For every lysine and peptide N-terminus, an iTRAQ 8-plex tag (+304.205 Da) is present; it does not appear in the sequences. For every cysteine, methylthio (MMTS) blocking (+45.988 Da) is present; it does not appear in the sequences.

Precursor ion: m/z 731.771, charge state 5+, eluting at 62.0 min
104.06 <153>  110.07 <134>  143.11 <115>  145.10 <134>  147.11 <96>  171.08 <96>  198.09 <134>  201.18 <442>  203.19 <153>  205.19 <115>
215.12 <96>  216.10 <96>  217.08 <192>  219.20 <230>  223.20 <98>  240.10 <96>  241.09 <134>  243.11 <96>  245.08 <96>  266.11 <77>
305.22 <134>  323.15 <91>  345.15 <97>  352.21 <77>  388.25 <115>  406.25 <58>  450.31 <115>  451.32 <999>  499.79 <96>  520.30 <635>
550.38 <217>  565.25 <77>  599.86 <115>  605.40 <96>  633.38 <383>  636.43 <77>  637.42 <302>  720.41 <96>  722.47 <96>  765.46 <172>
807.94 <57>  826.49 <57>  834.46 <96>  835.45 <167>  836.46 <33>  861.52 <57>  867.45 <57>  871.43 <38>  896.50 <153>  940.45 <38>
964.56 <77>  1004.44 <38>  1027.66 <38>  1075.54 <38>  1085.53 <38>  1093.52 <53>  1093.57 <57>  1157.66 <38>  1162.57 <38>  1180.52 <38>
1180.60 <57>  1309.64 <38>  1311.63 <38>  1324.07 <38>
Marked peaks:
mz,ion
451.32,y1
550.38,y2
637.42,y3
765.46,y4
896.50,y5
406.25,b1
520.30,b2
633.38,b3
720.41,b4
835.45,b5
1093.52,b7
1075.54,b7-H2O
1162.57,b8-H2O
605.40,a3
217.08,int. ES
110.07,imm H
Peptide matches:
1. TNISDEESEQATEMLVHNAQNLMQSVK	90%
Elemental formula: C138[13C]14H252N42[15N]2O55S2; Calculated mass: 3653.8126 Da; Share of listed intensity explained: 45%; Bond coverage: 11 of 26; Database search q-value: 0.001; Taxon: Homo sapiens; Neutral mass: 3653.819 Da; Order not shown by the fragments: S8-L22

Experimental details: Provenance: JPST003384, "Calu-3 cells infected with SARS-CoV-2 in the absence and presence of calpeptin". The sample material stems from Homo sapiens. The proteins underwent trypsin digestion. Spectra were acquired on TripleTOF 5600.